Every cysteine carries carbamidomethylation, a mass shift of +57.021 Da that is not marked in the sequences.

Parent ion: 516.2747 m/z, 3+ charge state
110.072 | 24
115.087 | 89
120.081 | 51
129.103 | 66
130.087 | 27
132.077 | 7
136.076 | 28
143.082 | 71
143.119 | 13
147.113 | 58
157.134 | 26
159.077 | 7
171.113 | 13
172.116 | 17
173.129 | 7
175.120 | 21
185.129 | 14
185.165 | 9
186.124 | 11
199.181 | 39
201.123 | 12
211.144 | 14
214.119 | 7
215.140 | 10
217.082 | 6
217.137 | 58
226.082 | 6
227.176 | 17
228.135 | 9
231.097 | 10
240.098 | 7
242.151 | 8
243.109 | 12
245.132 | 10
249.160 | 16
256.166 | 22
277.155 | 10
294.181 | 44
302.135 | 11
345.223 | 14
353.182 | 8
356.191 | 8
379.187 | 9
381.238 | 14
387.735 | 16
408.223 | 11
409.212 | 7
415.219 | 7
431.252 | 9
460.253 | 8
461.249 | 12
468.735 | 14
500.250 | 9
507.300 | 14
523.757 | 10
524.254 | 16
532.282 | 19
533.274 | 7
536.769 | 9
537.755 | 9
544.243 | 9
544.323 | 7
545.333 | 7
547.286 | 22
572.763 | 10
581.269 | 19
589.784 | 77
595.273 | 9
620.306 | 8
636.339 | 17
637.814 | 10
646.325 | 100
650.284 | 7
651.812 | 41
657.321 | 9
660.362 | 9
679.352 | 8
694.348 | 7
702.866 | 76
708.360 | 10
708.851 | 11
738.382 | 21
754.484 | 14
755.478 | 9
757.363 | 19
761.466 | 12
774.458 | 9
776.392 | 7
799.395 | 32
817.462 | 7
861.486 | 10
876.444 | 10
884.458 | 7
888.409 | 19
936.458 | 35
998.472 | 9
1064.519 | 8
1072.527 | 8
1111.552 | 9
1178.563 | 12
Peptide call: AALLNQHYQ[+0.9840]VNFK
Reliability: moderate, 80%
Lower-ranked matches: AALLNQHYQVN[+0.9840]FK (very low, 15%)
Same sequence; the site is what is uncertain.
Protein's organism: Homo sapiens
Precursor neutral mass: 1545.802 Da
Peak identities (best match):
mz,ion
110.072,immonium H
115.087,a2
120.081,immonium F
129.103,y1-H2O
130.087,y1-NH3
136.076,immonium Y
143.082,b2
147.113,y1
157.134,AL-CO internal
185.129,AL internal
186.124,VN-CO internal
199.181,LL-CO internal
214.119,VN internal
227.176,LL internal
228.135,LN internal
243.109,NQ internal
256.166,b3
277.155,y2-NH3
294.181,y2
356.191,LNQ internal
408.223,y3
468.735,y7²⁺
507.300,y4
524.254,y8-NH3²⁺
581.269,y9-NH3²⁺
589.784,y9²⁺
636.339,y5
637.814,y10-NH3²⁺
646.325,y10²⁺
694.348,y11-NH3²⁺
702.866,y11²⁺
738.382,y12²⁺
799.395,y6
936.458,y7
1064.519,y8
1178.563,y9

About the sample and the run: The sample was taken from Homo sapiens. Sample conditions: material: glioblastoma cell line cells. Peptides were fragmented with HCD.